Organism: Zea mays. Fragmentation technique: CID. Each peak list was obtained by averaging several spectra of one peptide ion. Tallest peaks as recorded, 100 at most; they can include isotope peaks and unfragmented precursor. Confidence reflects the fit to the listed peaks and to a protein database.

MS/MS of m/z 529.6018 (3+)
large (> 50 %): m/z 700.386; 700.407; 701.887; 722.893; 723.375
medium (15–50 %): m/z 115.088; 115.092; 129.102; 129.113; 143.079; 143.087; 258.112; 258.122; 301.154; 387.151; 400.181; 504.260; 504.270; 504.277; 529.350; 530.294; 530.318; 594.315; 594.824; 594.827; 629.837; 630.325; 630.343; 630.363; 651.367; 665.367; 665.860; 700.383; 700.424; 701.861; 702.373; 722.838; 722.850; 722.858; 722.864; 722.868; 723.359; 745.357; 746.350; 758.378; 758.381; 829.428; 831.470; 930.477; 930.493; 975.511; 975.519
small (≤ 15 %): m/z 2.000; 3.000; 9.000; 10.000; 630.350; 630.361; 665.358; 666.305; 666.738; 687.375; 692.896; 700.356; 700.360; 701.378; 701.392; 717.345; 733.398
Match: AADAAEKTEPVKDEL - 0.99
PTMs: none; Chemical formula: C67H111N17O27; Share of listed intensity explained: 34%
Peaks accounted for: 504.270 -> y4+; 700.386 -> y6+ +PV; 829.428 -> y7+ +E; 930.477 -> y8+ +T; 594.315 -> y10++ +EK; 629.837 -> y11++ +A; 665.358 -> y12++ +A; 722.864 -> y13++ +D; 758.381 -> y14++ +A; 143.079 -> b2+ +AA; 258.112 -> b3+ +D; 400.181 -> b5+ +AA; 758.378 -> b8+ +EKT; 115.088 -> a2+; 387.151 -> internal DAAE; 594.824 -> y10++ M+1; 630.343 -> y11++ M+1; 665.860 -> y12++ M+1; 701.378 -> y6+ M+1; 723.359 -> y13++ M+1